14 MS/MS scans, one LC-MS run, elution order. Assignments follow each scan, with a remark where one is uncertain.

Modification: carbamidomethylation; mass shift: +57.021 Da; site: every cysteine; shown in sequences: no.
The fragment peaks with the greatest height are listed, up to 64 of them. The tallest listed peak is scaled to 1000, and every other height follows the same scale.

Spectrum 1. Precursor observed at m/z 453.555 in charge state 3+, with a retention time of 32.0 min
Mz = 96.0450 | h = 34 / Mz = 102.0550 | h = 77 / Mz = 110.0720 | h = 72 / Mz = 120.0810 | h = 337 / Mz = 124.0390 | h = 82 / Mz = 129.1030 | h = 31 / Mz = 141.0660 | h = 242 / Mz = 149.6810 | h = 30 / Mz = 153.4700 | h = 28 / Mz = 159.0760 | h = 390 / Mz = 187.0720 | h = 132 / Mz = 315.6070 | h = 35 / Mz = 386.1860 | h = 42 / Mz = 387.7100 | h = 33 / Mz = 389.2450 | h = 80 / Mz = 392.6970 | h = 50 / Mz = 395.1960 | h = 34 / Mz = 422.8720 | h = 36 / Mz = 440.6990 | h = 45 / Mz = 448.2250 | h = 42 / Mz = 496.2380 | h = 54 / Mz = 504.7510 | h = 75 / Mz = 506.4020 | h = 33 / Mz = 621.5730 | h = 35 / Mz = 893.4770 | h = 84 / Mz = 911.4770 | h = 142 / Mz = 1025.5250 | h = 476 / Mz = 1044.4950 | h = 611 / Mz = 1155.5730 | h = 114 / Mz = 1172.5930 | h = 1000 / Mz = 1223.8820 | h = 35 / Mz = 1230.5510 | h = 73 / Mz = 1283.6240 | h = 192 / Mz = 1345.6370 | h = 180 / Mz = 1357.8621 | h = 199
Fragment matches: 387.7100 y_6^2, 911.4770 y_7 +H, 1025.5250 y_8 +N, 1172.5930 y_9 +F, 187.0720 b_2 +GE, 129.1030 y_1-H2O, 893.4770 y_7-H2O, 504.7510 y_8-NH3^2, 1155.5730 y_9-NH3, 1283.6240 y_10-H2O, 159.0760 a_2, 102.0550 immonium E, 110.0720 immonium H, 120.0810 immonium F
Top candidate: GEFNHERGERK
Probability correct: 0.80

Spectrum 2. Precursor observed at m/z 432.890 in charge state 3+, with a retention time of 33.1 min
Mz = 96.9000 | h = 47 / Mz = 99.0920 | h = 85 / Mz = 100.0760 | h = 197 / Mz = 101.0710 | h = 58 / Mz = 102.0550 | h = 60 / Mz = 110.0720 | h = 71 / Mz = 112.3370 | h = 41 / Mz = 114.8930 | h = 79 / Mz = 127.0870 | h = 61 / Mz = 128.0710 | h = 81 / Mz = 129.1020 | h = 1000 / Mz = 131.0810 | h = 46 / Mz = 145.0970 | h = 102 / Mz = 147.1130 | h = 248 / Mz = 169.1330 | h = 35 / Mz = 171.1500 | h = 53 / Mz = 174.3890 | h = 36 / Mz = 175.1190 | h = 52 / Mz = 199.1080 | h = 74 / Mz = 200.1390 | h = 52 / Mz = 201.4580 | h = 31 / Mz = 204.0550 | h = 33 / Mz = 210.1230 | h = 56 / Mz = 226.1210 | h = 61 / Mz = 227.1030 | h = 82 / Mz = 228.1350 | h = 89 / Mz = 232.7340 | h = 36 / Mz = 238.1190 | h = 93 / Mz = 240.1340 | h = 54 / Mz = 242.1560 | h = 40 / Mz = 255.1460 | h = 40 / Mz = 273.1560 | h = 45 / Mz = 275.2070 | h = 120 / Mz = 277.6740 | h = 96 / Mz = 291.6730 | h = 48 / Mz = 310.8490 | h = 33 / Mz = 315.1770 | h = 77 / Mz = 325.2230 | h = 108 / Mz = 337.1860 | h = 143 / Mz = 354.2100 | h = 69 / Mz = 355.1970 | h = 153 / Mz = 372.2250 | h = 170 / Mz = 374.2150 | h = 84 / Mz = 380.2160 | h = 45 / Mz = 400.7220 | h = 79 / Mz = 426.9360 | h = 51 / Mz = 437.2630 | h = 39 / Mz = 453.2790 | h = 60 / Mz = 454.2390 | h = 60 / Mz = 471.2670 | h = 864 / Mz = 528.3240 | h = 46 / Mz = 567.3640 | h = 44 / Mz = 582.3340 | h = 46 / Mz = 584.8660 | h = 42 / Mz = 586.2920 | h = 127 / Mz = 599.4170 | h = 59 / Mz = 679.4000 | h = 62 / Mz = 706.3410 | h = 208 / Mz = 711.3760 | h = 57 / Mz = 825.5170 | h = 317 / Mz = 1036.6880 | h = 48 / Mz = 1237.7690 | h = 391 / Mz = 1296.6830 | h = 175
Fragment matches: 175.1190 y_1 +R, 374.2150 y_3 +AQ, 471.2670 y_4 +P, 586.2920 y_5 +D, 582.3340 b_5, 291.6730 b_5^2, 711.3760 b_6 +E, 454.2390 y_4-NH3, 101.0710 immonium Q, 102.0550 immonium E
Top candidate: RKEPAEDPAQR
Probability correct: 0.55

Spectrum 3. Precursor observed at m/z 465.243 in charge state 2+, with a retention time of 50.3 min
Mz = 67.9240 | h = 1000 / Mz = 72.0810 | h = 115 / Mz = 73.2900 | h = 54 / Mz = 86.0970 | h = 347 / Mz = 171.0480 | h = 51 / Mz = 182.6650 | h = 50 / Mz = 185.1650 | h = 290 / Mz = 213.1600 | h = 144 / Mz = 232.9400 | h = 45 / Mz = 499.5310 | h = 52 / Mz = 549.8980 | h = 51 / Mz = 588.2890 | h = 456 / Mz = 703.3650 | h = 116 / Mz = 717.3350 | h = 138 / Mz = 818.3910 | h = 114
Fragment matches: 588.2890 y_5, 717.3350 y_6 +E, 213.1600 b_2 +VI, 185.1650 a_2, 72.0810 immonium V, 86.0970 immonium L/I
Top candidate: VIEPGCVR
Probability correct: 0.45

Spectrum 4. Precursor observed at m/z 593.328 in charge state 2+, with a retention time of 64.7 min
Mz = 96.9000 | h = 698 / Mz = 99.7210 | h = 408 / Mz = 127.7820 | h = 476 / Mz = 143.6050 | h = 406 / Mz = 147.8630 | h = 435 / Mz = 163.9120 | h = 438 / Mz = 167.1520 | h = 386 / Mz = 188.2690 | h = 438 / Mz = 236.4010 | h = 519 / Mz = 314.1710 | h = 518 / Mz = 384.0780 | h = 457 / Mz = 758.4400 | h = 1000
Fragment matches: none
Top candidate: none found

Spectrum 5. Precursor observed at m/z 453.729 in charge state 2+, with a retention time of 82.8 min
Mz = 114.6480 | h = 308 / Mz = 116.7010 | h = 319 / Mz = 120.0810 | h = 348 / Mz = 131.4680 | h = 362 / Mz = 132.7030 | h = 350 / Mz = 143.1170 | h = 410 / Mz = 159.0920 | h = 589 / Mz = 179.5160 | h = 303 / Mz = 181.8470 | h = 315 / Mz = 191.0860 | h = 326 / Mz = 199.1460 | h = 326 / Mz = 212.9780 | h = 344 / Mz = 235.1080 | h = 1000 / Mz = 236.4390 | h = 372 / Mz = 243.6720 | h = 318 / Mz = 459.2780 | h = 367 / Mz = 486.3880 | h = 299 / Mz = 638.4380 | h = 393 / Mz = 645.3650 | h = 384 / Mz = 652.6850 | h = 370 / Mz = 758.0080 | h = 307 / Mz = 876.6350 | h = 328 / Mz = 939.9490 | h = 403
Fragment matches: none
Top candidate: unidentified

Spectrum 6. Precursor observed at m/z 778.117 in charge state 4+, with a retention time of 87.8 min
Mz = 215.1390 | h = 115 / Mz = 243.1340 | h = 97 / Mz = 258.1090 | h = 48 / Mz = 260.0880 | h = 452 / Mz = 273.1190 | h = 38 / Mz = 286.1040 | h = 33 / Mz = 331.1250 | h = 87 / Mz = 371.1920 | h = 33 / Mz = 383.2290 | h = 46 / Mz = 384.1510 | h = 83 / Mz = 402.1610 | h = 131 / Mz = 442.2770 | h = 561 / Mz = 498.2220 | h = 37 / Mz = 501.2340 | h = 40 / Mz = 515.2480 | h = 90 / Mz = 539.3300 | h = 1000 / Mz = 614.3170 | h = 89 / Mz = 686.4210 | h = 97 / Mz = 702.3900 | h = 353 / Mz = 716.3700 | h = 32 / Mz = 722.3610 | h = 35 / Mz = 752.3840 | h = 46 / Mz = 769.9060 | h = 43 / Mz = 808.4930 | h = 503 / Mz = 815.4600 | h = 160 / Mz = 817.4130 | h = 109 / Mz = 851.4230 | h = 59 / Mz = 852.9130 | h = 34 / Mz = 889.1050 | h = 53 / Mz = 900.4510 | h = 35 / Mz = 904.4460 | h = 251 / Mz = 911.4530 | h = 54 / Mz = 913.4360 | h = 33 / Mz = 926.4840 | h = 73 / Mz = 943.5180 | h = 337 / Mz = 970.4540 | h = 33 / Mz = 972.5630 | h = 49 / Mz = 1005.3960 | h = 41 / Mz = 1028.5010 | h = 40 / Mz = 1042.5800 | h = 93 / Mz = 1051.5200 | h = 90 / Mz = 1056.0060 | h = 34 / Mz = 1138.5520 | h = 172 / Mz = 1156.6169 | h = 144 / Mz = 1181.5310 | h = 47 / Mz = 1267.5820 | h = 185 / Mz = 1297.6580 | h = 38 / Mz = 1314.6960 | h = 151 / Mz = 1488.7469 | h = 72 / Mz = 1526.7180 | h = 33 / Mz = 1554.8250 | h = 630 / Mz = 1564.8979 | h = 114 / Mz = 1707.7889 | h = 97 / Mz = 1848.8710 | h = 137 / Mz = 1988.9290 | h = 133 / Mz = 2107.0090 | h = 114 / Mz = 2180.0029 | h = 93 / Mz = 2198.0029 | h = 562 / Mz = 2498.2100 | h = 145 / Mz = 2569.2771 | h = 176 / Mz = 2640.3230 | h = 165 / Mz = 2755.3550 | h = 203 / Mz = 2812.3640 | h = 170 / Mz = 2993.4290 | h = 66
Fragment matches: none
Top candidate: no peptide assigned

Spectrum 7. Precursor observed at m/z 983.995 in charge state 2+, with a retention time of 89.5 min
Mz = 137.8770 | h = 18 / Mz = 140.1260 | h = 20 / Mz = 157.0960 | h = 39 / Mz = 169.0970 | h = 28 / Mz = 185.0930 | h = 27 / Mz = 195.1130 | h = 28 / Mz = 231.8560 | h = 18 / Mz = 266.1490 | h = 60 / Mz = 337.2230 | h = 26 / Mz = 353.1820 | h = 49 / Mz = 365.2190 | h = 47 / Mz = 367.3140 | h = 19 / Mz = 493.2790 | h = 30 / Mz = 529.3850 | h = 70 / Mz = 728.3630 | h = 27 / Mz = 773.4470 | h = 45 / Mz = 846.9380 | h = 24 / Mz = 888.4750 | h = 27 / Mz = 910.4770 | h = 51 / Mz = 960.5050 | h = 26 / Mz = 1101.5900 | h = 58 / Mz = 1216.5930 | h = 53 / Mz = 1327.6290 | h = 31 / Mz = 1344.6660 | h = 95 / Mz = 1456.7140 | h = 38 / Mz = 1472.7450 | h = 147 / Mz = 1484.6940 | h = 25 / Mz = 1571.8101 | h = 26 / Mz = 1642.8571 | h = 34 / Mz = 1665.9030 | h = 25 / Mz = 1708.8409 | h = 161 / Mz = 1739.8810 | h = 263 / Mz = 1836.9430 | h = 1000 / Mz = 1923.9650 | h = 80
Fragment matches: none
Top candidate: no reliable match

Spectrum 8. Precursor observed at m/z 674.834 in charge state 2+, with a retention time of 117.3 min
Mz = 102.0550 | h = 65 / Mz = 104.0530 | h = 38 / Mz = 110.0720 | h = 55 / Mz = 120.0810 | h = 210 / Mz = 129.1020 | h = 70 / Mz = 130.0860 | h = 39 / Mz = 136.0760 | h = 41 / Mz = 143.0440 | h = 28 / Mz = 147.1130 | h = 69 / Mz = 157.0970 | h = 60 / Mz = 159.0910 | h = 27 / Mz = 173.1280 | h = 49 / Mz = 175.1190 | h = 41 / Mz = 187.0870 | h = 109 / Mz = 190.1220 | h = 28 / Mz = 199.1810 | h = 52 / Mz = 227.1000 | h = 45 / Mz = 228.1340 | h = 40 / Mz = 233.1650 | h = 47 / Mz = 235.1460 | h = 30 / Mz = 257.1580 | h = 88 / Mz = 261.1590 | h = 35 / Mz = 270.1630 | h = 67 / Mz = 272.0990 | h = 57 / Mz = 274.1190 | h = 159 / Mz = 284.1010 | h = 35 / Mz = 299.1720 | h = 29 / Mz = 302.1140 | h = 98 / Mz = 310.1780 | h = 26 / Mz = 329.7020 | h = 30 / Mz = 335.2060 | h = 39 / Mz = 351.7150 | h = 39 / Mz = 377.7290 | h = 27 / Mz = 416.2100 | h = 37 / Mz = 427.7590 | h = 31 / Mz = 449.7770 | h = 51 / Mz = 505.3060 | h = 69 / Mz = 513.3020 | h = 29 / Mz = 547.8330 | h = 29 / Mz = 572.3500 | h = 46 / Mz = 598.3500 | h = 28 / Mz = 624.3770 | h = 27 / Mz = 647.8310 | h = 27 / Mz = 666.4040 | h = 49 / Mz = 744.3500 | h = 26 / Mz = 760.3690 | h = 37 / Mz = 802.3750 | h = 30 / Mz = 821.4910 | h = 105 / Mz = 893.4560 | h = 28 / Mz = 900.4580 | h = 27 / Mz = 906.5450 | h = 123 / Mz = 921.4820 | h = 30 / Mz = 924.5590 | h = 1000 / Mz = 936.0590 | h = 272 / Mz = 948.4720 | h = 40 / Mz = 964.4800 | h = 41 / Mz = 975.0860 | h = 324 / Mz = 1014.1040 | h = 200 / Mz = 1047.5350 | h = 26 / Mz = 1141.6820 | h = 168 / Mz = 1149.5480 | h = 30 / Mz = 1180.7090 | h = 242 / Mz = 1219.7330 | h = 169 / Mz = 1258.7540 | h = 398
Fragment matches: 147.1130 y_1 +K, 310.1780 y_2 +Y, 948.4720 y_7, 1047.5350 y_8 +V, 302.1140 b_2 +DW, 129.1020 y_1-H2O, 130.0860 y_1-NH3, 284.1010 b_2-H2O, 274.1190 a_2, 120.0810 immonium F, 136.0760 immonium Y, 159.0910 immonium W
Top candidate: DWVFINYTYK
Probability correct: 0.20
Close rivals: DWVFLNYTYK (confidence 0.20)
The I/L forms fit the peaks equally well.

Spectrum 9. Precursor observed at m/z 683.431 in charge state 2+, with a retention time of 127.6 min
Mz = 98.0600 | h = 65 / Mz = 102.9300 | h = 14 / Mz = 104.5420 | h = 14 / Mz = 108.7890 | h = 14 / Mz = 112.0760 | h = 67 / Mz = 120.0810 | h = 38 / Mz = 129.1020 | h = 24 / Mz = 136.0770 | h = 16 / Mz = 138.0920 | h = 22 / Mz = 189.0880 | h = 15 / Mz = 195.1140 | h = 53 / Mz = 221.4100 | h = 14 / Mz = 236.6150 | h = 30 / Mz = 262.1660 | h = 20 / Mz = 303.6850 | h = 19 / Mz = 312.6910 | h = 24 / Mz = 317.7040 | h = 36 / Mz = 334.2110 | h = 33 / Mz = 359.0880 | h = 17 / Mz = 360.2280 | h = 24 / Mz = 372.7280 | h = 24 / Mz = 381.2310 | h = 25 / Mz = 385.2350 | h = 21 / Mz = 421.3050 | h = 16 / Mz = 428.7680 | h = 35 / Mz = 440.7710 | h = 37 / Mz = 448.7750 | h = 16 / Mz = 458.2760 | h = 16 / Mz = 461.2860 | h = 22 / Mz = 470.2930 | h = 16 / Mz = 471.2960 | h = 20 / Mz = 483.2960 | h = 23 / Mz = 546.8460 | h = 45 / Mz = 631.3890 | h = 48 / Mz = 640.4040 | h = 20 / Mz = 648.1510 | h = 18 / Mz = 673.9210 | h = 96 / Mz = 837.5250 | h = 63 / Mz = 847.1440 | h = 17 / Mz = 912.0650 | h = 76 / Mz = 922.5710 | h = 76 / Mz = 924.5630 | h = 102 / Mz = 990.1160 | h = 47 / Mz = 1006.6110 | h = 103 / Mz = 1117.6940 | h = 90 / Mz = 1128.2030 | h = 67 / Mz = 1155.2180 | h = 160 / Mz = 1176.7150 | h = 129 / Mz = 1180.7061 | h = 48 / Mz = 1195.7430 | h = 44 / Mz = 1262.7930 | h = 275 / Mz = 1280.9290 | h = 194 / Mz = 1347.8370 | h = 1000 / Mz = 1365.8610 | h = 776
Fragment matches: none
Top candidate: none found

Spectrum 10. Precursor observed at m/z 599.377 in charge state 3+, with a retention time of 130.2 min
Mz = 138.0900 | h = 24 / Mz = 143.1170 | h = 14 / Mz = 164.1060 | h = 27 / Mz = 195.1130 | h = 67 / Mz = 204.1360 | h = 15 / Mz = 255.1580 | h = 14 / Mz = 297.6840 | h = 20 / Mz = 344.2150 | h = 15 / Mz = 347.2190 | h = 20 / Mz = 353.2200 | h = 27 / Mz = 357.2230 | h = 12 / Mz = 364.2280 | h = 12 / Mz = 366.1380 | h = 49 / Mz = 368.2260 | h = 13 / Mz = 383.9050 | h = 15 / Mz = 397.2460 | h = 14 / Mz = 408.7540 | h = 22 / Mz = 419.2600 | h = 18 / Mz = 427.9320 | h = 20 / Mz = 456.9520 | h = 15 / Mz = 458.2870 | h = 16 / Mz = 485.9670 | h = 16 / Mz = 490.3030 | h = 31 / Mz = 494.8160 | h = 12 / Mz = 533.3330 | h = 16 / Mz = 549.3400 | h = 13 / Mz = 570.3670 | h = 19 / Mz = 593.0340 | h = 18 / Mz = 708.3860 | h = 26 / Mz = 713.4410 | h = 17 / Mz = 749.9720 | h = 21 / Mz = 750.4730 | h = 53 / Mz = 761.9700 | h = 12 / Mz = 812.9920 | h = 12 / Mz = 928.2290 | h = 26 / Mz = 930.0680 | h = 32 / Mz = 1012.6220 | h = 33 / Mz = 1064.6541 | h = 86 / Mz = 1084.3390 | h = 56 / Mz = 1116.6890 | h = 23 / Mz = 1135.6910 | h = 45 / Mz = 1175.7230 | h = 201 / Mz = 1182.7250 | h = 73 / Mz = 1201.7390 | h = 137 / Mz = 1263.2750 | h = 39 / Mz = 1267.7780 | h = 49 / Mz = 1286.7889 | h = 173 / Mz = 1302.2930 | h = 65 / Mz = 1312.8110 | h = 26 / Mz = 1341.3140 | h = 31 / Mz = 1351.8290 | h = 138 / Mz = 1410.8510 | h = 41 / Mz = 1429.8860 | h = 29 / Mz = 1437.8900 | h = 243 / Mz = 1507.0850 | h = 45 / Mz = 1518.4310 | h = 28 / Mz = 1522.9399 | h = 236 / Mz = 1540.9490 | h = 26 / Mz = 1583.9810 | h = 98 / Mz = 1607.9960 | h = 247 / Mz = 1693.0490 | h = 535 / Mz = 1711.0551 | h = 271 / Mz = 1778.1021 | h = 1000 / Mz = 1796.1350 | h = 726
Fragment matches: none
Top candidate: no peptide assigned

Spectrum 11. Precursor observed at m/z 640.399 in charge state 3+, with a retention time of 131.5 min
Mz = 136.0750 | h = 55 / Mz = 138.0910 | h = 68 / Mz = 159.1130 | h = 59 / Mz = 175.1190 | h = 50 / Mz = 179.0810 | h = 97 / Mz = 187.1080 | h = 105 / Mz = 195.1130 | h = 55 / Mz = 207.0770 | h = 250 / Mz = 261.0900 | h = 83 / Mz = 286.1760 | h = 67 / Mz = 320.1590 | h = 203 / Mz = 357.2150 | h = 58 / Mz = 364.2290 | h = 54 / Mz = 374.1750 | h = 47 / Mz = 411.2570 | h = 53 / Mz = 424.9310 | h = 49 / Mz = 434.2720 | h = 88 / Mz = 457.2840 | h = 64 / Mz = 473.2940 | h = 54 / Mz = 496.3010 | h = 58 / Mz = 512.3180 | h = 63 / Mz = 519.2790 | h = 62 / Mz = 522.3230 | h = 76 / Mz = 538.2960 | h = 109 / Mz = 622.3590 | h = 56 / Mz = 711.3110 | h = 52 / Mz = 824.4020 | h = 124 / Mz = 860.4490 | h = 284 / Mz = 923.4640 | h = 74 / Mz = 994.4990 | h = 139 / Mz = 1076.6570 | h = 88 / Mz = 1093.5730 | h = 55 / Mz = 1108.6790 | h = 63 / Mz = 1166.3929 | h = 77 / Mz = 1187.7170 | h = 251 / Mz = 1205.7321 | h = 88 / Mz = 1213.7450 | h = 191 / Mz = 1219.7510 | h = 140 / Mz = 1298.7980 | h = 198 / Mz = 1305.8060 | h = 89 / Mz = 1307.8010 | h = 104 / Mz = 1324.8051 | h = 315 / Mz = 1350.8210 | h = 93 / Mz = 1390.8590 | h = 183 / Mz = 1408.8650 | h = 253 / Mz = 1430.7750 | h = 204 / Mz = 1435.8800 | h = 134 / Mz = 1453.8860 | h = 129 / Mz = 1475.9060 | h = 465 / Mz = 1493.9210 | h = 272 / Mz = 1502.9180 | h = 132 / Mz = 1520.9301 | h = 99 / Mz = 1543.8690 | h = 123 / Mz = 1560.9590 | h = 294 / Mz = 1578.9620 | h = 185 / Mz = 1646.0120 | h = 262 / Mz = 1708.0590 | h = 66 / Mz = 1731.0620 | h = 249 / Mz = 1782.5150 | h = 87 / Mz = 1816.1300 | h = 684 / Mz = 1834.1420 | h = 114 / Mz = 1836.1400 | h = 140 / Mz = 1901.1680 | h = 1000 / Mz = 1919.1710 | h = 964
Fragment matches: none
Top candidate: none found

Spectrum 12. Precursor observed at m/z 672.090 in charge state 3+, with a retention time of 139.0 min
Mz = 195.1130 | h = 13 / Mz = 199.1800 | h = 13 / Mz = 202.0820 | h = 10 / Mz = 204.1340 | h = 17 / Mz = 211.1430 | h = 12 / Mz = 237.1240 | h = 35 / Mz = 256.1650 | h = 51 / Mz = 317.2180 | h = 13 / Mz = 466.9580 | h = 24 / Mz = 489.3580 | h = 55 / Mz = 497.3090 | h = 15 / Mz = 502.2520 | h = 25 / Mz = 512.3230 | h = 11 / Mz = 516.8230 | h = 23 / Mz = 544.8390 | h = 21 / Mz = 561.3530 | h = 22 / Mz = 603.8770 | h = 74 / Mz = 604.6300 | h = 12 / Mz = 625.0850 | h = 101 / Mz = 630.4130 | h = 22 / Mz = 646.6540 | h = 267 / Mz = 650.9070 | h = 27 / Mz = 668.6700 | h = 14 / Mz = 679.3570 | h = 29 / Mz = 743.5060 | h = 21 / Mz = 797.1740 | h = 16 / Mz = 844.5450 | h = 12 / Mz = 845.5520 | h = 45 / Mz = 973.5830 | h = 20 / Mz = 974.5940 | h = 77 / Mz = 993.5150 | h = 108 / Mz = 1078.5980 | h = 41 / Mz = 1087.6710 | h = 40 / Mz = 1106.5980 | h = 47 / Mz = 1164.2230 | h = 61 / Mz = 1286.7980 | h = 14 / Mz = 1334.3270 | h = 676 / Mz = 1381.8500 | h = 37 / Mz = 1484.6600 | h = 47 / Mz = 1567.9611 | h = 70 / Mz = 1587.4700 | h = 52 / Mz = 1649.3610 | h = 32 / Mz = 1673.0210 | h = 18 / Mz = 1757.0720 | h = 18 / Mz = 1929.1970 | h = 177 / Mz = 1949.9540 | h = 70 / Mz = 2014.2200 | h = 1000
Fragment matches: none
Top candidate: no reliable match

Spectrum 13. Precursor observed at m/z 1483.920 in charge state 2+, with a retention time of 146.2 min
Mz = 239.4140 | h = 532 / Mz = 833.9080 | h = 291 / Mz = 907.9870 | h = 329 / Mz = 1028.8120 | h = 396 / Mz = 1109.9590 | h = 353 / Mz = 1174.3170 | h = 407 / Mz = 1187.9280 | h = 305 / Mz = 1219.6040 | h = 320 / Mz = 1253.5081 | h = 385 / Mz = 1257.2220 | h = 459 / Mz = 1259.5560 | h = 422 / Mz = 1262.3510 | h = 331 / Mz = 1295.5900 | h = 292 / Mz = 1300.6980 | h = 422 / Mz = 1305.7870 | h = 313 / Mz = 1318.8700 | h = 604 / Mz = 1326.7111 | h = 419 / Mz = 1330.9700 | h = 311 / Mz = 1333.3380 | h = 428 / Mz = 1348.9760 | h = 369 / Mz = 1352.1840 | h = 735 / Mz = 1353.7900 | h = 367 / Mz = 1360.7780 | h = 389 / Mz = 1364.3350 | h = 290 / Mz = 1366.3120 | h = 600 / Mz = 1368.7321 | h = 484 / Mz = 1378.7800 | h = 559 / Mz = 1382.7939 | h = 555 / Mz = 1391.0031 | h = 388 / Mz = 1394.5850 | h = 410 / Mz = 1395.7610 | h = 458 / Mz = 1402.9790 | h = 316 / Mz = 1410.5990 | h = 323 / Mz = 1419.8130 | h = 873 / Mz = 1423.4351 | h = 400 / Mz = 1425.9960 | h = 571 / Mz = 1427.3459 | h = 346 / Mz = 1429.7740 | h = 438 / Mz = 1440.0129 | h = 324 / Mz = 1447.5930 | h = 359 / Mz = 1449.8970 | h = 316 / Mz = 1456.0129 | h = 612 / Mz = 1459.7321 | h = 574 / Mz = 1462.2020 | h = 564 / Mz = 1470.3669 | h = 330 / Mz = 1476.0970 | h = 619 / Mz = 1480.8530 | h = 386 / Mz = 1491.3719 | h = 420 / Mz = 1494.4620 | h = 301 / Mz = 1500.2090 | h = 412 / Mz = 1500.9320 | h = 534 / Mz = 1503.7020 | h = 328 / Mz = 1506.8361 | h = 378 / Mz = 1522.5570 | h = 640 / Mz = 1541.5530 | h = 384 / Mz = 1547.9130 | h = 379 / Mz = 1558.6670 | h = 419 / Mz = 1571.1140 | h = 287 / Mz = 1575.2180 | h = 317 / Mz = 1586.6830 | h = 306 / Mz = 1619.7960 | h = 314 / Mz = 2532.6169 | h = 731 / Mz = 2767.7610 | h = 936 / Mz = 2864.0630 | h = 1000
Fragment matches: none
Top candidate: no peptide assigned

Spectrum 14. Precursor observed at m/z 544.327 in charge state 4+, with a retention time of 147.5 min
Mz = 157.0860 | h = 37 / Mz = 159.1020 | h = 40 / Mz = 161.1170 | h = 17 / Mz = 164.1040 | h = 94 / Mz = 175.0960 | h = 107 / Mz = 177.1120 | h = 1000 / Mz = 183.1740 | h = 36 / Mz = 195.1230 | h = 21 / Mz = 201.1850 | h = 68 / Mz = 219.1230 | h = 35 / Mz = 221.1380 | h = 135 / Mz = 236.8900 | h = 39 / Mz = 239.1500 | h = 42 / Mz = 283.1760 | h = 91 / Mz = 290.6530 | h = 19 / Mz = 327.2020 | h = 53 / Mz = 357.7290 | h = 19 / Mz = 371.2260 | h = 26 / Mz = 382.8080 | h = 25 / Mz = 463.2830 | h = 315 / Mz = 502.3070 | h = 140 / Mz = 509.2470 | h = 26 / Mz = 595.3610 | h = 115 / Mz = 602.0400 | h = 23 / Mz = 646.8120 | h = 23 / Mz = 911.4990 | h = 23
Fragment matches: none
Top candidate: no confident match

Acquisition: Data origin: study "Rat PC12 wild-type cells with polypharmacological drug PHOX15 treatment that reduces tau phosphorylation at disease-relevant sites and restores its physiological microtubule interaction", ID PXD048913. Taxon: Rattus norvegicus. Protein cleavage by trypsin. The data come from Q Exactive.